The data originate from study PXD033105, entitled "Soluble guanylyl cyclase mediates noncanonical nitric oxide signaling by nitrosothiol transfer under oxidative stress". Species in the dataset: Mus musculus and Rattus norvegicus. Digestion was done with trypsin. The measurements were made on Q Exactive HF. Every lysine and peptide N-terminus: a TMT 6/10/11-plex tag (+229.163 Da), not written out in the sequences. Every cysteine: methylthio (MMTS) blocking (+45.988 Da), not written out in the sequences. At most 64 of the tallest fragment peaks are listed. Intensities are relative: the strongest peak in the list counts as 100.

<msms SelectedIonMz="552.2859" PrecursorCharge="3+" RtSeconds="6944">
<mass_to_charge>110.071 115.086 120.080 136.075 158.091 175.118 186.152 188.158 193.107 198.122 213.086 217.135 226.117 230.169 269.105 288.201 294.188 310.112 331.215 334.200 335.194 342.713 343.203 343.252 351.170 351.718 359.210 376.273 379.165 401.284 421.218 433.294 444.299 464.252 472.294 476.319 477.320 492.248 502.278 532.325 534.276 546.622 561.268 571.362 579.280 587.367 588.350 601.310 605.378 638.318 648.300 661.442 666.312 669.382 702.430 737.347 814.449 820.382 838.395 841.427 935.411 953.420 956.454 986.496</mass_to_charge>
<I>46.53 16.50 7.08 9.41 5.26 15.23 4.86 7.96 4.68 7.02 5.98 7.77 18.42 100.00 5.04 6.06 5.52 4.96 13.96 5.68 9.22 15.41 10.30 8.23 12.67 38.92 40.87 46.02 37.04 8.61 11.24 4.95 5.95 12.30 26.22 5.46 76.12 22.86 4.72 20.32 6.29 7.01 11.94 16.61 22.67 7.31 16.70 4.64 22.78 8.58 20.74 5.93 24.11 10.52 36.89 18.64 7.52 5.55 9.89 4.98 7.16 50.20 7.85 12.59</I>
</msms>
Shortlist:
#1 CLSSATDPQTK [near certain]
PTMs: only the fixed ones; Theoretical neutral mass: 1653.8472 Da; Precursor mass error: -6.8 ppm; Intensity explained: 63%; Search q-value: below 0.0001; Measured neutral mass: 1653.836 Da; Order not fixed by the main ion series: none
Fragment assignments: 198.122 = internal PQ-CO, 213.086 = internal DP, 226.117 = internal PQ, 230.169 = whole tag, 294.188 = y3-H2O++, 342.713 = y4-H2O++, 343.203 = y4-NH3++, 351.170 = a1, 351.718 = y4++, 376.273 = y1, 379.165 = b1, 464.252 = a2, 477.320 = y2, 492.248 = b2, 561.268 = b3-H2O, 579.280 = b3, 587.367 = y3-H2O, 588.350 = y3-NH3, 605.378 = y3, 638.318 = a4, 648.300 = b4-H2O, 666.312 = b4, 702.430 = y4, 737.347 = b5, 820.382 = b6-H2O, 838.395 = b6, 935.411 = b7-H2O, 953.420 = b7